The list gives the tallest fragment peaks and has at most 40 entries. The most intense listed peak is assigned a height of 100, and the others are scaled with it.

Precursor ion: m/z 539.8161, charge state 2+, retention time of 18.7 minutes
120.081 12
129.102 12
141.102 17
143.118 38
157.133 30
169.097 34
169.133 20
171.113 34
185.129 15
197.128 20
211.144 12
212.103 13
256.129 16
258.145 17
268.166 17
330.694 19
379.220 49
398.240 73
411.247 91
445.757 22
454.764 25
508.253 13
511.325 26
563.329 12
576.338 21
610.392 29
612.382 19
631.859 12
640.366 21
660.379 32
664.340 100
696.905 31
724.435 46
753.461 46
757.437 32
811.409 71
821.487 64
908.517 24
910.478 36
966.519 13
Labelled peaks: 398.240 -> y4, 511.325 -> y5, 610.392 -> y6, 724.435 -> y7, 821.487 -> y8, 411.247 -> y8++, 908.517 -> y9, 454.764 -> y9++, 171.113 -> b2, 258.145 -> b3, 129.102 -> y1-H2O, 445.757 -> y9-H2O++, 143.118 -> a2, 268.166 -> LPG internal
Suggested sequence: GLSPNVLPGPK (confidence 99%)
Formula: C49H83N13O14
Matched intensity: 42%
Backbone bonds with an ion: 6 of 10
Taxon: Homo sapiens

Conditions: Material from Homo sapiens was analysed. Conditions of this sample: run type: fraction series; strain: HEK293; material: cells; fraction: 21. Fragmentation | HCD.